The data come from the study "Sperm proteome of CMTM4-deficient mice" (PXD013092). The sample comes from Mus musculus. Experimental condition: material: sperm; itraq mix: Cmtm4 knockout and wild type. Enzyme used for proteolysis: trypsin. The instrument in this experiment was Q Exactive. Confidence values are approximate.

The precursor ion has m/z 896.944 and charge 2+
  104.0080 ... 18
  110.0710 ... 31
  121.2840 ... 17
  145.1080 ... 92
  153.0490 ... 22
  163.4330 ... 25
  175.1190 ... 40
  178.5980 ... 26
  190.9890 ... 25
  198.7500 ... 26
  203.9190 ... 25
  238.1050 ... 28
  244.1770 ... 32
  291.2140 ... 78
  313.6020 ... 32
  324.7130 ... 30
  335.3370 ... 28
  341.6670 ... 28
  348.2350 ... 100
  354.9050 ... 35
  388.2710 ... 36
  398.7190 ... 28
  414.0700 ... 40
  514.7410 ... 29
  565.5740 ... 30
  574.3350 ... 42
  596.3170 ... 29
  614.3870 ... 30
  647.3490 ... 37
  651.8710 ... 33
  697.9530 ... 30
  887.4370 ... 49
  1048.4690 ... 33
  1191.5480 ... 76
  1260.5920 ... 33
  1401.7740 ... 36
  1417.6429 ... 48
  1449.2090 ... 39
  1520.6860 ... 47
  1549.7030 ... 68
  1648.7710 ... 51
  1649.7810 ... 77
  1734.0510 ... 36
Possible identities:
- [+144.1021]-VTSTNVC[+57.0215]AGYPEGK[+144.1021], carrying a sodium ion in place of a proton (+21.982 Da) at an undetermined site (fairly confident)
From protein: Acrosin (Acr, P23578)
Position in protein: 220-233
Species: Mus musculus
Assigned peaks:
ion	m/z
intact tag	145.1080
b(1)+	244.1770
y(1)+	291.2140
y(2)+	348.2350
y(4)+	596.3170
b(5)+	647.3490
y(7)+	887.4370
y(10)+	1260.5920
y(13)+	1549.7030